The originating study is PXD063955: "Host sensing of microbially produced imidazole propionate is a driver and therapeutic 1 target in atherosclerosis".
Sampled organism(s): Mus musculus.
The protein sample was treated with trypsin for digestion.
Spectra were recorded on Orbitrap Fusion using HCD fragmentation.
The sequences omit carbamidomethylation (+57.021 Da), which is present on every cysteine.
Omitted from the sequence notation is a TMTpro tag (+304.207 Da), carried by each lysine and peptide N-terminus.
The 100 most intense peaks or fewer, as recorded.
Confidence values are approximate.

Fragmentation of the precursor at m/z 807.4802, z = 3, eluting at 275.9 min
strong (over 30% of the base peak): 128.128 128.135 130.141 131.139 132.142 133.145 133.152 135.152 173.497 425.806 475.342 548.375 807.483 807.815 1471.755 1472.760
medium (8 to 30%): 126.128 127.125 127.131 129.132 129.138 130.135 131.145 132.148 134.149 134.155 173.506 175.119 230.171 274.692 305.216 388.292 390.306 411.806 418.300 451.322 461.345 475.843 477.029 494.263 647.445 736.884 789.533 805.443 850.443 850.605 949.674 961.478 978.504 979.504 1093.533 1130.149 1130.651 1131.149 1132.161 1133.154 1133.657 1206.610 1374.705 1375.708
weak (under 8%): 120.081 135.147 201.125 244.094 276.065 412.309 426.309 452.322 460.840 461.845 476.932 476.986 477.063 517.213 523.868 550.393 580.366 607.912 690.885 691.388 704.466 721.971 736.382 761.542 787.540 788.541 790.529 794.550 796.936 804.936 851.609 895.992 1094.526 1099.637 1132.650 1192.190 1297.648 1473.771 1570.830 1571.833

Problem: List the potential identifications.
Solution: LKVPPAIN(+0.98)QFTQALDR
Conf.: 99%

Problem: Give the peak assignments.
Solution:
  175.12 y1
  850.44 y7
  978.50 y8
  1093.53 y9
  1206.61 y10
  1374.71 y12
  1471.76 y13
  736.38 y13++
  1570.83 y14
  418.30 b1
  850.61 b2
  425.81 b2++
  949.67 b3
  475.34 b3++
  523.87 b4++
  607.91 b6++
  721.97 b8++
  961.48 y8-NH3
  390.31 a1
  807.48 precursor+++
  494.26 int PPAIN(+0.98)
  120.08 immonium F
  305.22 whole tag
  126.13 tag reporter
  127.13 tag reporter
  127.13 tag reporter
  128.13 tag reporter
  128.14 tag reporter
  129.13 tag reporter
  129.14 tag reporter
  130.14 tag reporter
  130.14 tag reporter
  131.14 tag reporter
  131.15 tag reporter
  132.14 tag reporter
  132.15 tag reporter
  133.15 tag reporter
  133.15 tag reporter
  134.15 tag reporter
  134.16 tag reporter
  135.15 tag reporter
  135.15 tag reporter
  426.31 b2++ isotope
  475.84 b3++ isotope
  807.82 precursor+++ isotope
  851.61 b2 isotope
  979.50 y8 isotope
  1375.71 y12 isotope
  1472.76 y13 isotope
  1473.77 y13 2nd isotope
  1571.83 y14 isotope

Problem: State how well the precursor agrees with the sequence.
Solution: The deviation from the calculated m/z of 807.4768 is +4.3 ppm.

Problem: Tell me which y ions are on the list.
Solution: y1, y7, y8, y9, y10, y12, y13 and y14.

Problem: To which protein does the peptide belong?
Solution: Large ribosomal subunit protein eL8 (Rpl7a, P12970), residues 74 to 89.

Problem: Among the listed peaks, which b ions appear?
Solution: b1, b2, b3, b4, b6 and b8.